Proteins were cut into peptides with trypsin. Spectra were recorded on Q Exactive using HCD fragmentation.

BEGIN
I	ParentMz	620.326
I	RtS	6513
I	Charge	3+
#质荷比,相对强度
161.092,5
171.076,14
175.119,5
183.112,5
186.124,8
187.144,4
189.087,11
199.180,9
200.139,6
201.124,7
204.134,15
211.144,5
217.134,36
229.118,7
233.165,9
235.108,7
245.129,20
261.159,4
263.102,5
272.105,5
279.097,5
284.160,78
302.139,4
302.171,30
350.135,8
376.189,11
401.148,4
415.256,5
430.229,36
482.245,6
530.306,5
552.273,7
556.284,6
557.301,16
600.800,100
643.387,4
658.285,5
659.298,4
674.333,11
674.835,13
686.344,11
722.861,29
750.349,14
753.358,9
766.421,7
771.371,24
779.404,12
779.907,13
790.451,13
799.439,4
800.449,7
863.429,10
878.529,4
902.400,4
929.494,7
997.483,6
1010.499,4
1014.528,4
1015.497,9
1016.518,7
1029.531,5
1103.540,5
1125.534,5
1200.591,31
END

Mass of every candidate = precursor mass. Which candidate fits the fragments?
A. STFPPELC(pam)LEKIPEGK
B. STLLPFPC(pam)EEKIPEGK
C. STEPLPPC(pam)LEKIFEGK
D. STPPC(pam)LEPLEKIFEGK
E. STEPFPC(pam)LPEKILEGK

Best fit: B
Matches (b and y ions) = 5 for A, 14 for B, 2 for C, 2 for D and 3 for E.

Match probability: 90%
Peaks accounted for: 204.13 -> y2 | 430.23 -> y4 | 800.45 -> y7 | 929.49 -> y8 | 1103.54 -> y9 | 552.27 -> y9^2+ | 1200.59 -> y10 | 600.80 -> y10^2+ | 674.33 -> y11^2+ | 722.86 -> y12^2+ | 779.40 -> y13^2+ | 189.09 -> b2 | 302.17 -> b3 | 415.26 -> b4 | 186.12 -> y2-18 | 171.08 -> b2-18 | 284.16 -> b3-18 | 161.09 -> a2 | 211.14 -> internal-LP | 217.13 -> internal-PF-28 | 245.13 -> internal-PF | 272.11 -> internal-PC(pam) | 401.15 -> internal-PC(pam)E | 658.29 -> internal-PC(pam)EEK | 771.37 -> internal-PC(pam)EEKI | 674.84 -> y11^2+ 13C | 779.91 -> y13^2+ 13C